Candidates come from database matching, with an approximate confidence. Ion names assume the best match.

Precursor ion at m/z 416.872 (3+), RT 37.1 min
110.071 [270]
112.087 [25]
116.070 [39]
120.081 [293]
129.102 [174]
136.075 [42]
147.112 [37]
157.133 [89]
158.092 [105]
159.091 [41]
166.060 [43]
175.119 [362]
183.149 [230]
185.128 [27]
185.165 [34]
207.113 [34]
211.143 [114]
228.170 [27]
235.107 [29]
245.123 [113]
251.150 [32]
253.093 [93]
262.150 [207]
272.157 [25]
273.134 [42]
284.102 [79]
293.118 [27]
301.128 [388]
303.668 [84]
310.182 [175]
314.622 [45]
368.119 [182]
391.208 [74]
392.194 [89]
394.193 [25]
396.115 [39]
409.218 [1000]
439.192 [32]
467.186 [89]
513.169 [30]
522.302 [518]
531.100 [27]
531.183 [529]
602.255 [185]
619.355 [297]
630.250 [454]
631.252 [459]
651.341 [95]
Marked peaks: {"y3+": 409.218, "b4+": 531.183, "y4+": 522.302, "b5+": 630.250, "b2+": 301.128, "y1+": 175.119, "y5+": 619.355, "imm F": 120.081, "imm H": 110.071, "int(PL-CO)": 183.149, "y2+": 262.150, "a5+": 602.255, "int(HDD)": 368.119, "y5++": 310.182, "int(PL)": 211.143, "y2-NH3+": 245.123, "y1-NH3+": 158.092, "int(HD)": 253.093, "y3-NH3+": 392.194, "int(HDDV)": 467.186, "y3-H2O+": 391.208, "imm Y": 136.075, "a2+": 273.134, "int(FS-CO)": 207.113, "b4-H2O+": 513.169, "int(FS)": 235.107, "imm R-NH3": 112.087}
Best hit: YHDDVPLFSR
P(correct): 99%
Not ruled out: -
Mods: none | Molecular formula: C57H81N15O17 | Monoisotopic mass: 1247.5935 Da | Explained intensity: 80% | Backbone bonds with an ion: 7 of 9 | Stretches of unproven order: Y1-H2

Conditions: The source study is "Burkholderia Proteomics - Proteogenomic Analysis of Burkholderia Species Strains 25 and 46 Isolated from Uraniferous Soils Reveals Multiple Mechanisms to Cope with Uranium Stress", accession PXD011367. Species: Burkholderia sp. H5.7(2011). Sample details: strain: SRS-46; genome: SAMN08567954; material: cells; treatment: uranyl nitrate; dose: 1000 µM uranium; time: 1 day; medium: 4 M medium with 0.04% yeast extract. Peptides were produced with trypsin as the protease. Data were collected on Q Exactive.